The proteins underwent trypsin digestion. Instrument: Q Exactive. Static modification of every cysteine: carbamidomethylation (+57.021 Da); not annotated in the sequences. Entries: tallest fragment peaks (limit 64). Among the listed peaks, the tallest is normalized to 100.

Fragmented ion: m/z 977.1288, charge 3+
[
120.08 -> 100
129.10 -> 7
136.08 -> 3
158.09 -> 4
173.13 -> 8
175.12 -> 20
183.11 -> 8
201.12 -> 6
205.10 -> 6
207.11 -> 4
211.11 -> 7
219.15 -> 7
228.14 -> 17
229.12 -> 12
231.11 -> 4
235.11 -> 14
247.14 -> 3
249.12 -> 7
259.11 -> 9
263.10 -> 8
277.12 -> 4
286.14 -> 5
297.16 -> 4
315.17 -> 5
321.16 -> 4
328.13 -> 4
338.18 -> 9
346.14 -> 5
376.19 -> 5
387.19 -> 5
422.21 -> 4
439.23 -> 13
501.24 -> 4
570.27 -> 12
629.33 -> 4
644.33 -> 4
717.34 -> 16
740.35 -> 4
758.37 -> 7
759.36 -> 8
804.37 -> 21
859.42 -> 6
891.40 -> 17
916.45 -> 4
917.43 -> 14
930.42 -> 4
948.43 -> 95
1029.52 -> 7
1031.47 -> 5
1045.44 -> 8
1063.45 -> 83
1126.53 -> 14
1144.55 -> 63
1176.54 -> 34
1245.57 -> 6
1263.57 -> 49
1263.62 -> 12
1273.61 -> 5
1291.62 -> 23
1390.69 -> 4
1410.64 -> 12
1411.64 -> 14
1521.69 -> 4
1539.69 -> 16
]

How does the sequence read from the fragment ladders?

Precursor at m/z 977.1288 and 3+, hence neutral mass 2928.365 Da.

For the y series, read from the C-terminus and start from water plus a proton (19.018):
y1 175.12: +156.10 = R
y2 338.18: +163.06 = Y
y3 439.23: +101.05 = T
y4 570.27: +131.04 = M
y5 717.34: +147.07 = F
y6 804.37: +87.03 = S
y7 891.40: +87.03 = S
y8 948.43: +57.03 = G
y9 1063.45: +115.02 = D
y10 1176.54: +113.09 = L/I
y11 1263.57: +87.03 = S
y12 1410.64: +147.07 = F
y13 1539.69: +129.05 = E
MH+ - last y ion: 1389.68 = a gap, not read here

b series, read from the N-terminus, beginning at a proton (1.007):
b2 228.14: +227.13 = a gap (could be A + R, or L/I + N, or Q + V, in either order)
b3 315.17: +87.03 = S
b? 501.24: +186.07 = a gap (could be W, or A + D, or E + G, in either order)
b? 629.33: +128.09 = K
b? 758.37: +129.04 = E
b? 859.42: +101.05 = T
b? 916.45: +57.03 = G
b? 1029.52: +113.07 = L/I
b? 1144.55: +115.03 = D
b? 1291.62: +147.07 = F
b? 1390.69: +99.07 = V

These singly charged ions give only part of the sequence: {227.13}S{186.07}KETGLDFVEFSLDGSSFMTYR. Leu and Ile weigh the same, so both are written L.

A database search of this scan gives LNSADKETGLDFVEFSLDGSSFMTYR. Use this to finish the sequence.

- LN: calculated 227.127, observed 227.13
- AD: calculated 186.064, observed 186.07
Peptide mass: 2928.349 Da (calculated).

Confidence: 99%
Annotation: {"120.08": "imm F", "948.43": "y8", "1063.45": "y9", "1144.55": "b11", "1263.57": "y11", "1176.54": "y10", "1291.62": "b12", "804.37": "y6", "175.12": "y1", "891.40": "y7", "228.14": "b2", "1539.69": "y13", "717.34": "y5", "1126.53": "b11-H2O", "1411.64": "y12 isotope", "235.11": "int(FS)", "439.23": "y3", "229.12": "int(LD)", "1410.64": "y12", "570.27": "y4", "1263.62": "a12", "259.11": "int(EF-H2O)", "338.18": "y2", "263.10": "int(DF)", "183.11": "int(SL-H2O)", "173.13": "int(SL-CO)", "1045.44": "y9-H2O", "219.15": "int(FV-CO)", "1029.52": "b10", "249.12": "int(EF-CO)", "211.11": "b2-NH3", "758.37": "b7", "1245.57": "y11-H2O", "201.12": "int(SL)", "859.42": "b8", "286.14": "int(GLD)", "315.17": "b3", "1273.61": "b12-H2O", "376.19": "int(LDF)", "387.19": "int(TGLD)", "297.16": "b3-H2O", "930.42": "y8-H2O", "1521.69": "y13-H2O", "1390.69": "b13", "740.35": "b7-H2O", "916.45": "b9", "629.33": "b6", "207.11": "int(FS-CO)", "321.16": "y2-NH3", "158.09": "y1-NH3", "277.12": "int(EF)", "422.21": "y3-NH3", "501.24": "b5", "136.08": "imm Y", "247.14": "int(FV)"}